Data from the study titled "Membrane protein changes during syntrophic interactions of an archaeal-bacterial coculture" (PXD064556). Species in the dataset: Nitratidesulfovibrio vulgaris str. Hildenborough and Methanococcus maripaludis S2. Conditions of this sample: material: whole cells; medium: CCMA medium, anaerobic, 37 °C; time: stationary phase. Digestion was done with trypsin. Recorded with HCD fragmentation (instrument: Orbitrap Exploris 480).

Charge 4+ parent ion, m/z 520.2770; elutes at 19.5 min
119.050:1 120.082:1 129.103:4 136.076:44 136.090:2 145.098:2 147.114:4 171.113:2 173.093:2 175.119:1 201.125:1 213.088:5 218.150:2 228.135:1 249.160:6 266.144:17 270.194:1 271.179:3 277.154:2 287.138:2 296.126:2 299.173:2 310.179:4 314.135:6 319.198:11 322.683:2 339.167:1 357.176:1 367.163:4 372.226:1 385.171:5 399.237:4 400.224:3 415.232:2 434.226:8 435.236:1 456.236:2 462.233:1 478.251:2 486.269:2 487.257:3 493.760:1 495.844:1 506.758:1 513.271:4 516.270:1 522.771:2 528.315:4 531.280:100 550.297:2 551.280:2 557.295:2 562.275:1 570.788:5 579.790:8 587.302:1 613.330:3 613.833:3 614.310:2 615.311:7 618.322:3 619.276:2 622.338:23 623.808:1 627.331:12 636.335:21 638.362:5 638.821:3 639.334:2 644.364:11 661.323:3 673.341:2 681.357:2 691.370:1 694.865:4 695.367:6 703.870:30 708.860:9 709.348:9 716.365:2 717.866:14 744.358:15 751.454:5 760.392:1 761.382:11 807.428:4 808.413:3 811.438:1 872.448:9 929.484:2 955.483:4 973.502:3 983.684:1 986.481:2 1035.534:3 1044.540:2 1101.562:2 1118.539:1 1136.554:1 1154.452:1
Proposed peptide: RLESEEKTAGGLYIPDTAK - secure, 99%
Monoisotopic mass: 2077.0691 Da
Precursor error: +4.7 ppm
Matched intensity: 69%
Backbone bonds with an ion: 17 of 18
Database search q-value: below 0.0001
Protein: Co-chaperonin GroES (groES, Q72AL5)
Protein positions: 14-32
Protein's organism: Nitratidesulfovibrio vulgaris
Neutral mass: 2077.079 Da
Order not fixed by the main ion series: R1-L2
Assignments: 129.10 (y1-18) | 136.08 (imm(Y)) | 145.10 (TA-28 internal) | 147.11 (y1) | 171.11 (GL internal) | 173.09 (TA internal) | 201.13 (y2-17) | 213.09 (PD internal) | 218.15 (y2) | 228.14 (GGL internal) | 249.16 (LY-28 internal) | 266.14 (y5(2+)) | 270.19 (b2) | 277.15 (LY internal) | 287.14 (TAGG internal) | 296.13 (PDT-18 internal) | 299.17 (AGGL internal) | 314.14 (PDT internal) | 319.20 (y3) | 322.68 (y6(2+)) | 385.17 (PDTA internal) | 399.24 (b3) | 434.23 (y4) | 478.25 (b8-18(2+)) | 486.27 (b4) | 487.26 (b8(2+)) | 513.27 (y5-18) | 522.77 (b9(2+)) | 531.28 (y5) | 551.28 (b10(2+)) | 570.79 (b11-18(2+)) | 579.79 (b11(2+)) | 587.30 (b16(3+)) | 615.31 (b5) | 627.33 (y6-17) | 636.34 (b12(2+)) | 644.36 (y6) | 708.86 (b13-18(2+)) | 709.35 (b13-17(2+)) | 717.87 (b13(2+)) | 744.36 (b6) | 807.43 (y7) | 872.45 (b7) | 955.48 (b8-18) | 973.50 (b8) | 1044.54 (b9) | 1101.56 (b10)